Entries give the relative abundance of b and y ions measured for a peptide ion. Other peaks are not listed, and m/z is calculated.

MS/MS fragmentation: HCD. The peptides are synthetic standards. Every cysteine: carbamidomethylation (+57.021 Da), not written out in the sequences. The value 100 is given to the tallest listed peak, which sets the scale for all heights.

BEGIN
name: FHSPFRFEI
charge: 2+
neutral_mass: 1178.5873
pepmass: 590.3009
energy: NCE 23
| Product m/z | int | Ion |
| --- | --- | --- |
| 132.102 | 2 | y1 |
| 285.135 | 76 | b2 |
| 372.167 | 25 | b3 |
| 516.767 | 21 | y8(2+) |
| 524.754 | 13 | b8(2+) |
| 808.435 | 48 | y6 |
| 895.467 | 100 | y7 |
| 1048.500 | 2 | b8 |
END

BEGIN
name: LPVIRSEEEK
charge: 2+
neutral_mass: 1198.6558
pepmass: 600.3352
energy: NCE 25
| Product m/z | int | Ion |
| --- | --- | --- |
| 147.113 | 21 | y1 |
| 211.144 | 8 | b2 |
| 276.155 | 37 | y2 |
| 310.213 | 2 | b3 |
| 405.198 | 6 | y3 |
| 423.297 | 1 | b4 |
| 495.267 | 7 | y8(2+) |
| 527.282 | 6 | b9(2+) |
| 543.793 | 100 | y9(2+) |
| 579.398 | 5 | b5 |
| 621.273 | 3 | y5 |
| 795.472 | 9 | b7 |
| 890.458 | 9 | y7 |
| 924.515 | 44 | b8 |
| 989.526 | 15 | y8 |
| 1053.557 | 28 | b9 |
| 1086.579 | 7 | y9 |
END

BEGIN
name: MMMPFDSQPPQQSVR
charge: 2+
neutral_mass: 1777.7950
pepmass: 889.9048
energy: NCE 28
| Product m/z | int | Ion |
| --- | --- | --- |
| 175.119 | 4 | y1 |
| 263.088 | 22 | b2 |
| 361.219 | 3 | y3 |
| 394.129 | 4 | b3 |
| 489.278 | 3 | y4 |
| 693.344 | 50 | y12(2+) |
| 714.389 | 9 | y6 |
| 758.864 | 14 | y13(2+) |
| 811.442 | 100 | y7 |
| 939.501 | 8 | y8 |
| 1026.533 | 14 | y9 |
| 1141.560 | 6 | y10 |
| 1385.681 | 20 | y12 |
END

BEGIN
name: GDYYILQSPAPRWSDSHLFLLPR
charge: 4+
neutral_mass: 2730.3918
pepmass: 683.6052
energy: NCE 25
| Product m/z | int | Ion |
| --- | --- | --- |
| 173.056 | 2 | b2 |
| 272.172 | 1 | y2 |
| 336.119 | 26 | b3 |
| 385.256 | 1 | y3 |
| 448.279 | 1 | y7(2+) |
| 491.795 | 14 | y8(2+) |
| 498.340 | 3 | y4 |
| 499.182 | 16 | b4 |
| 541.963 | 1 | y13(3+) |
| 597.993 | 10 | y15(3+) |
| 612.266 | 15 | b5 |
| 627.004 | 29 | y16(3+) |
| 645.408 | 10 | y5 |
| 669.690 | 45 | y17(3+) |
| 707.385 | 100 | y18(3+) |
| 725.350 | 6 | b6 |
| 745.080 | 73 | y19(3+) |
| 758.492 | 6 | y6 |
| 799.434 | 34 | y20(3+) |
| 847.960 | 1 | y14(2+) |
| 853.409 | 3 | b7 |
| 853.788 | 4 | y21(3+) |
| 896.486 | 13 | y15(2+) |
| 940.002 | 13 | y16(2+) |
| 1004.032 | 5 | y17(2+) |
| 1060.574 | 3 | y18(2+) |
END

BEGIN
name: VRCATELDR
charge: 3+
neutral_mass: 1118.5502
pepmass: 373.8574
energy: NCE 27
| Product m/z | int | Ion |
| --- | --- | --- |
| 175.119 | 53 | y1 |
| 202.119 | 4 | y3(2+) |
| 208.607 | 14 | b3(2+) |
| 244.126 | 4 | b4(2+) |
| 256.177 | 12 | b2 |
| 290.146 | 48 | y2 |
| 294.650 | 19 | b5(2+) |
| 359.171 | 1 | b6(2+) |
| 403.230 | 100 | y3 |
| 416.207 | 39 | b3 |
| 473.227 | 1 | b8(2+) |
| 487.245 | 44 | b4 |
| 510.748 | 13 | y8(2+) |
| 532.273 | 86 | y4 |
| 588.292 | 20 | b5 |
| 633.320 | 24 | y5 |
| 704.357 | 1 | y6 |
| 717.335 | 18 | b6 |
END

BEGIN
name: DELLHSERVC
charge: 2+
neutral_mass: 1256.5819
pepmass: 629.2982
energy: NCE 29
| Product m/z | int | Ion |
| --- | --- | --- |
| 179.048 | 54 | y1 |
| 245.077 | 100 | b2 |
| 278.117 | 6 | y2 |
| 348.172 | 5 | b6(2+) |
| 358.161 | 73 | b3 |
| 394.179 | 46 | y6(2+) |
| 434.218 | 9 | y3 |
| 450.721 | 13 | y7(2+) |
| 471.245 | 8 | b4 |
| 490.743 | 6 | b8(2+) |
| 507.263 | 6 | y8(2+) |
| 540.278 | 4 | b9(2+) |
| 571.785 | 3 | y9(2+) |
| 608.304 | 14 | b5 |
| 650.293 | 62 | y5 |
| 695.336 | 3 | b6 |
| 787.352 | 54 | y6 |
| 824.378 | 2 | b7 |
| 900.436 | 11 | y7 |
| 1013.520 | 1 | y8 |
END

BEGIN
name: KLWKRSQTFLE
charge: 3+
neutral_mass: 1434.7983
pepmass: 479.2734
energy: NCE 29
| Product m/z | int | Ion |
| --- | --- | --- |
| 148.060 | 70 | y1 |
| 242.186 | 2 | b2 |
| 261.145 | 13 | y2 |
| 428.266 | 1 | b3 |
| 464.280 | 2 | b7(2+) |
| 514.804 | 11 | b8(2+) |
| 588.338 | 100 | b9(2+) |
| 597.817 | 1 | y9(2+) |
| 644.880 | 90 | b10(2+) |
| 654.359 | 2 | y10(2+) |
| 927.552 | 1 | b7 |
| 1028.600 | 1 | b8 |
END

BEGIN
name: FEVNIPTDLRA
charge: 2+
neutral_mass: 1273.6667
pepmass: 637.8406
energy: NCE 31
| Product m/z | int | Ion |
| --- | --- | --- |
| 277.118 | 37 | b2 |
| 359.240 | 27 | y3 |
| 376.187 | 8 | b3 |
| 490.230 | 10 | b4 |
| 575.315 | 5 | y5 |
| 603.314 | 5 | b5 |
| 672.367 | 100 | y6 |
| 785.452 | 13 | y7 |
| 899.495 | 28 | y8 |
| 998.563 | 18 | y9 |
END